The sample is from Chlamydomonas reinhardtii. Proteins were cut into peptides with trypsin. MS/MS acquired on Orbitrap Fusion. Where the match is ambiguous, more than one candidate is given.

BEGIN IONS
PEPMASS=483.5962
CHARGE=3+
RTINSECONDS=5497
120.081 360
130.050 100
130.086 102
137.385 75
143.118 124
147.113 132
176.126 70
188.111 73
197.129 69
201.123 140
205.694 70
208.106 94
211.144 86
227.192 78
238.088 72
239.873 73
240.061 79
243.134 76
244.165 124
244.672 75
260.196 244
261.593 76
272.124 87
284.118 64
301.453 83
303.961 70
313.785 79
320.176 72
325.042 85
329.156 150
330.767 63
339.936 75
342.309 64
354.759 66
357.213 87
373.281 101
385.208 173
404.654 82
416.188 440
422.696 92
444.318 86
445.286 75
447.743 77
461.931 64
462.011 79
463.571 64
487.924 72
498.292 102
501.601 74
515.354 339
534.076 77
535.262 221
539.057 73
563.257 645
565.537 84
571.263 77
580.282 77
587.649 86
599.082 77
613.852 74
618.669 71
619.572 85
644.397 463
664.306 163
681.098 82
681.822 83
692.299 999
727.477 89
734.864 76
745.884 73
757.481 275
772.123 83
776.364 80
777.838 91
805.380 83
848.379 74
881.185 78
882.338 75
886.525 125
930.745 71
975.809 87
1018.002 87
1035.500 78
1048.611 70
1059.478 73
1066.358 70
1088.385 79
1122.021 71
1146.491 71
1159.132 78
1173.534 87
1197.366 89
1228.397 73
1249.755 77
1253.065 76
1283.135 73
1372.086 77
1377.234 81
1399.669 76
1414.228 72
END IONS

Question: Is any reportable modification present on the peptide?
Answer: No reportable modification.

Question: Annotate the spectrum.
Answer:
147.113 y1
260.196 y2
373.281 y3
444.318 y4
515.354 y5
644.397 y6
757.481 y7
886.525 y8
329.156 b3
416.188 b4
563.257 b5
692.299 b6
805.380 b7
130.086 y1-NH3
1059.478 b10-NH3
535.262 a5
664.306 a6
272.124 internal-EAA
385.208 internal-LEAA
120.081 immonium F

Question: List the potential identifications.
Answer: RGDSFELEAAILK [0.99]

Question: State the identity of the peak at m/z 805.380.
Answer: It is b7 at m/z 805.380: the first 7 residues (RGDSFEL), charge 1+.

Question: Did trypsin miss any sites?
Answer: Yes: after R1 (1 in all).

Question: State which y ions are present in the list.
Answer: y1, y2, y3, y4, y5, y6, y7 and y8.